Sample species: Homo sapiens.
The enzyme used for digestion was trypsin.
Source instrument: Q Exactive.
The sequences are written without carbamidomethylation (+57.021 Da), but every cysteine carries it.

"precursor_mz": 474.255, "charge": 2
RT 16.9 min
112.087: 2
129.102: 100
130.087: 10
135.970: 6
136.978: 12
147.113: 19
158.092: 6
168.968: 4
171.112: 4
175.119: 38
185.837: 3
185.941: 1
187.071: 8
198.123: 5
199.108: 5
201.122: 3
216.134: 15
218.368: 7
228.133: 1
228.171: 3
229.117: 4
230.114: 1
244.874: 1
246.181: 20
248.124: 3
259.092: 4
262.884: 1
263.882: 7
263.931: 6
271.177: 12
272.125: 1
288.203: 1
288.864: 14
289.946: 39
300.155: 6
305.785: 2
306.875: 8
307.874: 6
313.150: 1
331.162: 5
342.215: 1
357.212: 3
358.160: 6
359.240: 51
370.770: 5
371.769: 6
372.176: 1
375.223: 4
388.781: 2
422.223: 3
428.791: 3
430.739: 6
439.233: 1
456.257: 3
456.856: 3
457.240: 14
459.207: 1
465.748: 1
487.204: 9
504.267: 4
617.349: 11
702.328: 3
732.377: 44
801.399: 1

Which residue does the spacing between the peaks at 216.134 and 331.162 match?
The observed gap, 115.028, agrees with the residue mass of aspartate (D), 115.027.

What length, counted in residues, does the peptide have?
Residue count: 8.

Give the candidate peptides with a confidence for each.
1) SKDLEEVK, probability 0.99

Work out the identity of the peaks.
y1 at 147.113 | y2 at 246.181 | y3 at 375.223 | y4 at 504.267 | y5 at 617.349 | y6 at 732.377 | y7++ at 430.739 | b2 at 216.134 | b3 at 331.162 | b6 at 702.328 | b7 at 801.399 | y1-H2O at 129.102 | y1-NH3 at 130.087 | y2-H2O at 228.171 | y3-H2O at 357.212 | y7-NH3++ at 422.223 | b2-H2O at 198.123 | b2-NH3 at 199.108 | b3-H2O at 313.150 | DLE internal at 358.160 | LEE internal at 372.176 | DLEE internal at 487.204

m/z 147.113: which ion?
The peak at m/z 147.113 is y1: the last residue (K), charge 1+.

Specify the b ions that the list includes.
b2, b3, b6 and b7.

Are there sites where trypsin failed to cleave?
The number of missed sites is 1: after K2.

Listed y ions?
y1, y2, y3, y4, y5, y6 and y7.